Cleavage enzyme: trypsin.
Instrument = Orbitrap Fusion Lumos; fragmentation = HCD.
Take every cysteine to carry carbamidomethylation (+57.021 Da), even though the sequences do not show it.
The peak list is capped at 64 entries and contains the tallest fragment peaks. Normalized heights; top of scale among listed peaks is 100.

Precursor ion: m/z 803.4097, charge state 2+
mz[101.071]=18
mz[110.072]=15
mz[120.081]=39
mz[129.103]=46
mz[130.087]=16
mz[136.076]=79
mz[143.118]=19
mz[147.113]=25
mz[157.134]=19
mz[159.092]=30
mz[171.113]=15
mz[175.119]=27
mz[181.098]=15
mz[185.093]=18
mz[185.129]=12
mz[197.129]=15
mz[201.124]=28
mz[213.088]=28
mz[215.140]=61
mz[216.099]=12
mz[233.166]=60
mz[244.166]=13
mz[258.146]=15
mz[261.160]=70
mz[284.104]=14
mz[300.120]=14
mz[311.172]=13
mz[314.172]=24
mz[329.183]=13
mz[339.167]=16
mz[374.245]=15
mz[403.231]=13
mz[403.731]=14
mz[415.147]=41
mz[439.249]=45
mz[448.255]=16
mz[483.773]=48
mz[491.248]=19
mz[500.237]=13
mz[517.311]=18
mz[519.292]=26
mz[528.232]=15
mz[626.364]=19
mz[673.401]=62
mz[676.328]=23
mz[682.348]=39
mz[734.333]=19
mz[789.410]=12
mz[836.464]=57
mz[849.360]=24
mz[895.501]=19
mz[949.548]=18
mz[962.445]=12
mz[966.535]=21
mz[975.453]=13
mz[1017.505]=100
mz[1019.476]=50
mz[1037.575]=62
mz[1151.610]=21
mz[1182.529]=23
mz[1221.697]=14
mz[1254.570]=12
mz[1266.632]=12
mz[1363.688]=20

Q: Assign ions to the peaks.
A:
175.12,y1
517.31,y4
673.40,y6
836.46,y7
949.55,y8
1151.61,y10
1266.63,y11
1363.69,y12
682.35,y12++
215.14,a2
300.12,int. PDS
311.17,int. VQT-H2O
329.18,int. VQT
415.15,int. PDSD
528.23,int. PDSDL
101.07,imm Q
136.08,imm Y

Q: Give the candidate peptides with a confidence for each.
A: EIPDSDLYGVQTLR (prob. 99%)
Probable co-eluting peptide: LFLSQPMISADANAK [z=2] - y1 147.11, b2 261.16, b3 374.25, y4 403.23, y7 676.33, y8 789.41, y10 1017.51